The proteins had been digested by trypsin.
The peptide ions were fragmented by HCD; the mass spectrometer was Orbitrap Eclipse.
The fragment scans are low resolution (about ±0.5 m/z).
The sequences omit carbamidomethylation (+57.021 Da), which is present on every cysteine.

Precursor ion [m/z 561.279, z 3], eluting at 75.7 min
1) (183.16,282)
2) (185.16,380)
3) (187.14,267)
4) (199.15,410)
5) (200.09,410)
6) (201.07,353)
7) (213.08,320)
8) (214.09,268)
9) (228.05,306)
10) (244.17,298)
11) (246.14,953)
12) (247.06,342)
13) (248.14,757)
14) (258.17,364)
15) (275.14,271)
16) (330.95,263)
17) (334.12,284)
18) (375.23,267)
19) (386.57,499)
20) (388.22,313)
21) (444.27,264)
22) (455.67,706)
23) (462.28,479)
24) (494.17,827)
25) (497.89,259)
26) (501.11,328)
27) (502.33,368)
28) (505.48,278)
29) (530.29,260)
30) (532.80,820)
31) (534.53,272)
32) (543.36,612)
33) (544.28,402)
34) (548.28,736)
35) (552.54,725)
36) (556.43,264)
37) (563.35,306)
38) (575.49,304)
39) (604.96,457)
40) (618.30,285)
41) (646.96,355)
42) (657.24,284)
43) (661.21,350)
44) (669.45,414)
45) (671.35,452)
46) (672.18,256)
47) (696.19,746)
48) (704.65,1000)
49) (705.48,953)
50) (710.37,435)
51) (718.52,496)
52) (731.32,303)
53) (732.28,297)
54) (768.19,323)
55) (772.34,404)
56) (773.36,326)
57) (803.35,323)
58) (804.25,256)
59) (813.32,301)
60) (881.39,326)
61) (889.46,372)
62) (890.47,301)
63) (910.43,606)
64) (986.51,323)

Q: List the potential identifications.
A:
1) FWQAYPSAEDVLQK, 99%

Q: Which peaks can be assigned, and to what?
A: {"275.14": "y2", "388.22": "y3", "244.17": "y4(2+)", "731.32": "y6", "889.46": "y8", "986.51": "y9", "494.17": "y9(2+)", "575.49": "y10(2+)", "334.12": "b2", "462.28": "b3", "696.19": "b5", "704.65": "b12(2+)", "444.27": "b3-H2O", "768.19": "y13(2+) or b13(2+)"}